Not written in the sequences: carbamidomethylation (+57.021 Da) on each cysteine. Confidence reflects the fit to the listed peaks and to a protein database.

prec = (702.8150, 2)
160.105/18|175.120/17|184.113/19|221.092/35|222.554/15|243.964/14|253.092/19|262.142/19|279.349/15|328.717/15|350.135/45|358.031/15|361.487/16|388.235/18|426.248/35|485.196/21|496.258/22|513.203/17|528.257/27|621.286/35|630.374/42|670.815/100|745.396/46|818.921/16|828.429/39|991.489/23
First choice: YGEYM(+15.99)DKNNVR (0.99)
Modified residues: oxidation on M5
Error: +1.1 ppm
Intensity explained: 58%
Backbone bonds with an ion: 8 of 10
Taxon: Homo sapiens
Neutral mass: 1403.615 Da
Peptide ends: one end was not made by the enzyme
Labelled peaks:
mz,ion
175.12,y1
221.09,b2
350.14,b3
388.24,y3
496.26,y8-CH4SO^2+
513.20,b4
528.26,y8^2+
621.29,y10^2+
630.37,y5
670.82,precursor-CH4SO^2+
745.40,y6

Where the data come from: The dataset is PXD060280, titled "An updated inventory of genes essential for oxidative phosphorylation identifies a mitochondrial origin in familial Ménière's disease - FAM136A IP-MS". Origin (species): Homo sapiens. Proteolysis was carried out with trypsin. Instrument: Orbitrap Exploris 480; fragmentation: HCD.